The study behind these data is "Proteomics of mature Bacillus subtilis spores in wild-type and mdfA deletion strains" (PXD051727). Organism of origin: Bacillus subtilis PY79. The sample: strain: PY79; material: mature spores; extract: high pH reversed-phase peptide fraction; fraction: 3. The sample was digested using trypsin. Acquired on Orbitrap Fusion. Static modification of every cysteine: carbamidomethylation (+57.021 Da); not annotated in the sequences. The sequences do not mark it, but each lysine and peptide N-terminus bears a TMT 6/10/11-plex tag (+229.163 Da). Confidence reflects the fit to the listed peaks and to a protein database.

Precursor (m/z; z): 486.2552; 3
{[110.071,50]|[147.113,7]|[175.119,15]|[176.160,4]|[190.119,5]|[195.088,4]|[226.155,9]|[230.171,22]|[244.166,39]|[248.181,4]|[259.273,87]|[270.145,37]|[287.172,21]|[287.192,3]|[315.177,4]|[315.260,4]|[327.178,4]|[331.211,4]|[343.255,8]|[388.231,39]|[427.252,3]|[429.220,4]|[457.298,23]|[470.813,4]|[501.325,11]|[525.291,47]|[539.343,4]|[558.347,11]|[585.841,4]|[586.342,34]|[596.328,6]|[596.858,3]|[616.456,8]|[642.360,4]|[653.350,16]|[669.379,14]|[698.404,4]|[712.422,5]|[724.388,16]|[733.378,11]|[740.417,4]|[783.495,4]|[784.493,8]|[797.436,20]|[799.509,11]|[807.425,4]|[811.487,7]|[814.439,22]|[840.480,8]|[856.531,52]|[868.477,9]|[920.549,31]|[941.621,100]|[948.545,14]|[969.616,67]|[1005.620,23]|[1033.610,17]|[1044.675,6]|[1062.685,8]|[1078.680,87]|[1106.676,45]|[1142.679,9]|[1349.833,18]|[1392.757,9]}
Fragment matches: 175.119 = y1, 331.211 = y3, 388.231 = y4, 525.291 = y5, 596.328 = y6, 653.350 = y7, 327.178 = y7++, 724.388 = y8, 343.255 = b1, 457.298 = b2, 586.342 = b3, 733.378 = b4, 807.425 = y9-CH4SO, 669.379 = b4-CH4SO, 740.417 = b5-CH4SO, 797.436 = b6-CH4SO, 868.477 = b7-CH4SO, 315.260 = a1, 558.347 = a3, 110.071 = immonium H, 230.171 = tag ion
Proposed sequence: LNEM[+15.9949]AGAHGVGR
Probability correct: 0.99
Precursor neutral mass: 1455.744 Da | Order not fixed by the main ion series: V10-G11